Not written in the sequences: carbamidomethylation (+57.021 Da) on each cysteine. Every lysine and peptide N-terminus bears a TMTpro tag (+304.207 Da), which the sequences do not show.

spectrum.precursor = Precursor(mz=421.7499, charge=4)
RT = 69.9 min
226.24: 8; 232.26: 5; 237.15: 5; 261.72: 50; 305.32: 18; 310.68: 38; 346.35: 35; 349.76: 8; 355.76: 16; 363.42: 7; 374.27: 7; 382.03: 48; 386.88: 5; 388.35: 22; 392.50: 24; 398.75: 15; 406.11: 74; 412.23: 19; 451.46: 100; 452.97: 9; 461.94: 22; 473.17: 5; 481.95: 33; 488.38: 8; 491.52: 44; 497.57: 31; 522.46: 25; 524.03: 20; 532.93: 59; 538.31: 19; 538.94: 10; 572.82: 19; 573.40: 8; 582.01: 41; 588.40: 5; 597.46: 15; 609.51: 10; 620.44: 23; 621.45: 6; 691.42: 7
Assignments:
- 451.46: y(1)
- 226.24: y(1)(2+)
- 522.46: y(2)
- 609.51: y(3)
- 305.32: y(3)(2+)
- 461.94: y(6)(2+)
- 497.57: y(7)(2+)
- 532.93: y(8)(2+)
- 597.46: y(9)(2+)
- 392.50: b(1)
- 491.52: b(2)
- 620.44: b(3)
- 691.42: b(4)
- 382.03: b(5)(2+)
- 481.95: b(7)(2+)
- 538.31: b(8)(2+)
- 582.01: b(9)(2+)
- 452.97: y(6)-H2O(2+)
- 488.38: y(7)-H2O(2+)
- 524.03: y(8)-H2O(2+)
- 588.40: y(9)-H2O(2+)
- 621.45: b(3) iso1
Interpretation: SVEAAAELSAK
Estimated confidence: 99%
Modified residues: only the fixed ones; Elemental formula: C61[13C]14H128N14[15N]4O24; Theoretical neutral mass: 1682.9700 Da; Cleavages seen: 9 of 10; Protein match: Parathymosin (Ptms, Q9D0J8); Position in protein: 5-15

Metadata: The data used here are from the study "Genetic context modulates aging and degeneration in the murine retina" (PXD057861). Material from Mus musculus was analysed. Sample conditions: material: retina; mixed conditions: nine mouse strains at 4, 12 and 18 months, both sexes, plus pooled carrier channel. The proteins had been digested by trypsin. Precursors were fragmented using CID; instrument: Orbitrap Eclipse. Fragment m/z values are accurate only to about 0.5.